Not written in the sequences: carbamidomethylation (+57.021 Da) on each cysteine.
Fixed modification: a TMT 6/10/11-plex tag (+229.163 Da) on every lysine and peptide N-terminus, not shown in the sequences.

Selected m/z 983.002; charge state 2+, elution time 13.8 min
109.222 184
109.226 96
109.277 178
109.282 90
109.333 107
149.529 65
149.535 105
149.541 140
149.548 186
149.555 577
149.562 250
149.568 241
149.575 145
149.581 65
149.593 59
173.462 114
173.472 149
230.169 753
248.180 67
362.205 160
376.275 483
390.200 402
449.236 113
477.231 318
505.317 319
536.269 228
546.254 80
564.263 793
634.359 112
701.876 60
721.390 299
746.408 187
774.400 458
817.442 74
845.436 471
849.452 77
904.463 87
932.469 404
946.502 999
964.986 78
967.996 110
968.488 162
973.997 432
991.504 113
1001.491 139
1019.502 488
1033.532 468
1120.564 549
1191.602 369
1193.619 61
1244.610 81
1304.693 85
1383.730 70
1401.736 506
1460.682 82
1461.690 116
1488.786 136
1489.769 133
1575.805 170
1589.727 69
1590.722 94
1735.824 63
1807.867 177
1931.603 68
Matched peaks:
946.502: y6
564.263: b3
230.169: whole tag
1120.564: y8
1401.736: y11
1019.502: b8
376.275: y1
845.436: b6
1033.532: y7
774.400: b5
973.997: prec-H2O^2
932.469: b7
390.200: b1
1191.602: y9
505.317: y2
477.231: b2
721.390: y4
536.269: a3
746.408: a5
1575.805: y13
362.205: a1
1001.491: b8-H2O
1461.690: b12 M+1
449.236: a2
991.504: a8
634.359: y3
1590.722: b13 M+1
1304.693: y10
1460.682: b12
1244.610: b10
546.254: b3-H2O
849.452: y5
817.442: a6
1383.730: y11-H2O
1589.727: b13
Ranked matches:
#1 CSSPLASSPQSEEK [0.99]
Theoretical neutral mass: 1963.9927 Da | Explained intensity: 73% | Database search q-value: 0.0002 | Observed mass: 1963.989 Da | Residues whose order the peaks leave open: none

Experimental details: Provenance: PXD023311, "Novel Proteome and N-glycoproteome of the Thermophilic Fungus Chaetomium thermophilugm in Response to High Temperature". The sample material stems from Thermochaetoides thermophila. Sample details: strain: CGMCC 3.17990; material: mycelium; medium: CCM medium; time: 3 days growth; temperature: 30, 50 and 55 °C mixed in one TMT set; fraction: 9. The proteins were cleaved with trypsin. Fragment spectra were generated by HCD and measured on Q Exactive Plus.